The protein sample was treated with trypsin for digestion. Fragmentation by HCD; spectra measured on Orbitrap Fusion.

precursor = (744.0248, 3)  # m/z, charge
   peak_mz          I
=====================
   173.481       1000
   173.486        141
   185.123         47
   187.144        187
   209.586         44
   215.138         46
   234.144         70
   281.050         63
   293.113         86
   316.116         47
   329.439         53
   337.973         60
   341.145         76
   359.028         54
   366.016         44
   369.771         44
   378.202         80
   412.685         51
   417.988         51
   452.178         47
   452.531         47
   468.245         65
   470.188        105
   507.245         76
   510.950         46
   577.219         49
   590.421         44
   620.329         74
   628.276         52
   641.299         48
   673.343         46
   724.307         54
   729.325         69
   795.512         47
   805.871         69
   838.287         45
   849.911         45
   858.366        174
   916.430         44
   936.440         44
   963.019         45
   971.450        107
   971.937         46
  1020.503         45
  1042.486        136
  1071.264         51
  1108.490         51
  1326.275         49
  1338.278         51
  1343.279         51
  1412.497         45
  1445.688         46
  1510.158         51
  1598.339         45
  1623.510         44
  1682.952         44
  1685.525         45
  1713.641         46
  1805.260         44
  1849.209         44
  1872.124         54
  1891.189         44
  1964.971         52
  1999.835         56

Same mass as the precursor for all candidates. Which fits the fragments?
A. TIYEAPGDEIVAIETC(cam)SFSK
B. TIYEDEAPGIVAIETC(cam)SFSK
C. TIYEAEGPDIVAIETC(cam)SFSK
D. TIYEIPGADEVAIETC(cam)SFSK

TIYEIPGADEVAIETC(cam)SFSK, choice D. b and y ions that find a matching peak: 10 for A, 10 for B, 10 for C and 12 for D.

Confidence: 0.99
Explained peaks: 187.144 = a2 | 215.138 = b2 | 234.144 = y2 | 316.116 = internal-ADE | 341.145 = internal-PGAD | 378.202 = b3 | 468.245 = y4 | 470.188 = internal-PGADE | 507.245 = b4 | 620.329 = b5 | 628.276 = y5 | 729.325 = y6 | 805.871 = y15++ | 858.366 = y7 | 971.450 = y8 | 1042.486 = y9